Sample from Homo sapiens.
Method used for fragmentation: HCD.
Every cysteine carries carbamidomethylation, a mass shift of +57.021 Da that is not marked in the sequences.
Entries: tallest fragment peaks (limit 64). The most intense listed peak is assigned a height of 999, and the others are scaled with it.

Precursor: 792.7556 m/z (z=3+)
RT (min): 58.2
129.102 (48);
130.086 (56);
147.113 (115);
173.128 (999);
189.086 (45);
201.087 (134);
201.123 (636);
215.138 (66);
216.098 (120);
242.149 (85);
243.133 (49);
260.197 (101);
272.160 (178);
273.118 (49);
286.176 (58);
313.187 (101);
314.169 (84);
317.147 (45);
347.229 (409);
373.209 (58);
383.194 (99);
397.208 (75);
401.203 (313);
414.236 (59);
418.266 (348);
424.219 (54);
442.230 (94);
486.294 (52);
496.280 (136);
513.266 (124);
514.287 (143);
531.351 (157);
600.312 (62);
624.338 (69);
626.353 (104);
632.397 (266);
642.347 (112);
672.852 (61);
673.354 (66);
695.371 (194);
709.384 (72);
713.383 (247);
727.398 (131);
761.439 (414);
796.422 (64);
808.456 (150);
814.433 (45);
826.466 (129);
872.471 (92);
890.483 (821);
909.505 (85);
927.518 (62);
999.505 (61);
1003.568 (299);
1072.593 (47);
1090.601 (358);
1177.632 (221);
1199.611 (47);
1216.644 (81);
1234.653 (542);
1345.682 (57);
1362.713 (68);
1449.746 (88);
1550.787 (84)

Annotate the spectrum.
147.113 -> y1 +K, 260.197 -> y2 +L, 347.229 -> y3 +S, 418.266 -> y4 +A, 531.351 -> y5 +I, 632.397 -> y6 +T, 761.439 -> y7 +E, 890.483 -> y8 +E, 1003.568 -> y9 +L, 1090.601 -> y10 +S, 1177.632 -> y11 +S, 1234.653 -> y12 +G, 1362.713 -> y13 +Q, 1449.746 -> y14 +S, 1550.787 -> y15 +T, 201.123 -> b2 +TV, 272.160 -> b3 +A, 401.203 -> b4 +E, 514.287 -> b5 +I, 642.347 -> b6 +Q, 713.383 -> b7 +A, 826.466 -> b8 +L, 927.518 -> b9 +T, 129.102 -> y1-H2O, 130.086 -> y1-NH3, 872.471 -> y8-H2O, 1072.593 -> y10-H2O, 1216.644 -> y12-H2O, 1345.682 -> y13-NH3, 672.852 -> y13-H2O²⁺, 383.194 -> b4-H2O, 496.280 -> b5-H2O, 624.338 -> b6-H2O, 695.371 -> b7-H2O, 808.456 -> b8-H2O, 909.505 -> b9-H2O, 173.128 -> a2, 373.209 -> a4, 486.294 -> a5, 189.086 -> int(TS), 201.087 -> int(AE), 215.138 -> int(LT), 216.098 -> int(SQ), 242.149 -> int(IQ), 243.133 -> int(EI), 273.118 -> int(SQG), 286.176 -> int(ALT), 313.187 -> int(IQA), 314.169 -> int(AEI), 317.147 -> int(TSQ), 414.236 -> int(QALT), 442.230 -> int(AEIQ), 673.354 -> y13-H2O²⁺+i

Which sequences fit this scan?
TVAEIQALTSQGSSLEETIASLK (prob. 99%)

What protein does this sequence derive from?
C-type lectin domain family 10 member A (CLEC10A, Q8IUN9), residues 83 to 105.

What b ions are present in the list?
b2, b3, b4, b5, b6, b7, b8 and b9.